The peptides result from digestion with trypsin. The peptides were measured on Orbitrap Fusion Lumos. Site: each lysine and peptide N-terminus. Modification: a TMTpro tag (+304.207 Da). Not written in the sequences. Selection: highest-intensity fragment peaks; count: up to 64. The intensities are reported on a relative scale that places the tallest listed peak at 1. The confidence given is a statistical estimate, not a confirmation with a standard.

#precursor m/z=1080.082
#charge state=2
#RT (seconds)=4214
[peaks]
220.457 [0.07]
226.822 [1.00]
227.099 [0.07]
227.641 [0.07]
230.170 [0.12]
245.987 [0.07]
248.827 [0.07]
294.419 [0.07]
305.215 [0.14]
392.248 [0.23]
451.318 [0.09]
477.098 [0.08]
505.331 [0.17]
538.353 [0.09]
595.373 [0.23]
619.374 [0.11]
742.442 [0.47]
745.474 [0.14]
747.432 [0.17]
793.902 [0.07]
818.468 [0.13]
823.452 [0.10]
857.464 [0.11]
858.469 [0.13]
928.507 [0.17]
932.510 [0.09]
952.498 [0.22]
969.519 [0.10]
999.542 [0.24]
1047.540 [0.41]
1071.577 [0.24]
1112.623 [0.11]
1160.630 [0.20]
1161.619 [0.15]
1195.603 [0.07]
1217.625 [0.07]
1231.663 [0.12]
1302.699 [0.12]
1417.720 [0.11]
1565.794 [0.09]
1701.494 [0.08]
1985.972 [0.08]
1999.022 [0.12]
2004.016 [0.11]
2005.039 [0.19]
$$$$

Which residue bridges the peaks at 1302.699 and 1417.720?
Subtraction gives 115.021, which matches the residue mass of aspartate (D) (115.027).

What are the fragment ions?
whole tag at 305.215 | b1 at 392.248 | y1 at 451.318 | b2 at 505.331 | y2 at 538.353 | y3 at 595.373 | b3 at 619.374 | y4 at 742.442 | b4 at 747.432 | b5 at 818.468 | y5 at 857.464 | y6 at 928.507 | b6 at 932.510 | y7 at 999.542 | b7 at 1047.540 | precursor-NH3++ at 1071.577 | y8 at 1112.623 | b8 at 1160.630 | b9 at 1231.663 | b10 at 1302.699 | b11 at 1417.720

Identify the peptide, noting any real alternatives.
SLNQANDIAADFGSK (0.99)

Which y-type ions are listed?
y1, y2, y3, y4, y5, y6, y7 and y8.